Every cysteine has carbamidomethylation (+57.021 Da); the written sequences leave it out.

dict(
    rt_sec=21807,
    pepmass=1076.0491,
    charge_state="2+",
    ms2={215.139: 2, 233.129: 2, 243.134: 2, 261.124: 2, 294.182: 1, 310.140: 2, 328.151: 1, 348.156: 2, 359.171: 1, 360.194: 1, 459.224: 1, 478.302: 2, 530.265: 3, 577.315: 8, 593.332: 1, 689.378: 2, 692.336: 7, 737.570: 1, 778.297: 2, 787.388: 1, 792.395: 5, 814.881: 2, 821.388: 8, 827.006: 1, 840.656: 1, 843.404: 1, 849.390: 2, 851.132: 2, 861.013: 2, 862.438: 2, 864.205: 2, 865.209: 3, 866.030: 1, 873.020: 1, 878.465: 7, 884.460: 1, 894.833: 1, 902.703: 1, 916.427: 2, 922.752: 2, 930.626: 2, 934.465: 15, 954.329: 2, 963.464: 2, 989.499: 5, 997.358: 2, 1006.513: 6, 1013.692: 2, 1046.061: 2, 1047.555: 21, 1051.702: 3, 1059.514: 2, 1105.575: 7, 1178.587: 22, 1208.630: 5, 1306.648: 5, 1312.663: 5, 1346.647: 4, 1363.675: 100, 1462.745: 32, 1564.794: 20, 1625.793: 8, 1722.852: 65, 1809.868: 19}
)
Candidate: ELVSPYVGQMLLEDMLTGR 0.99
Chemical formula: C94H155N23O30S2; Calculated monoisotopic mass: 2150.0752 Da; Bond coverage: 13 of 18; From protein: Pyruvate dehydrogenase E1 component subunit alpha (BN1205_006220, B9QC91); Species: Toxoplasma gondii; Order not fixed by the main ion series: E1-L2, M15-R19
What each peak is: a2 at 215.139, internal-PY-CO at 233.129, b2 at 243.134, internal-PY at 261.124, internal-SPY at 348.156, internal-PYV at 360.194, y5 at 577.315, y6 at 692.336, y7 at 821.388, y8 at 934.465, y9 at 1047.555, y10 at 1178.587, y11 at 1306.648, y12-NH3 at 1346.647, y12 at 1363.675, y13 at 1462.745, y14 at 1625.793, y15 at 1722.852, y16 at 1809.868

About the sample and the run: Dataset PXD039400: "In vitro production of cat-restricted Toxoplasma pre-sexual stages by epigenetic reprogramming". Organisms in this study: Homo sapiens and Toxoplasma gondii RH. The sample: strain: RH AP2XII-1 mAID / AP2XI-2 mAID; material: infected human foreskin fibroblast cells; genotype: AP2XII-1 and AP2XI-2 conditional double knockdown (auxin-inducible degron); treatment: indole-3-acetic acid (AP2 depletion); time: 48 h; medium: DMEM with 10% fetal bovine serum. Protease used: trypsin. Data acquired on Q Exactive HF.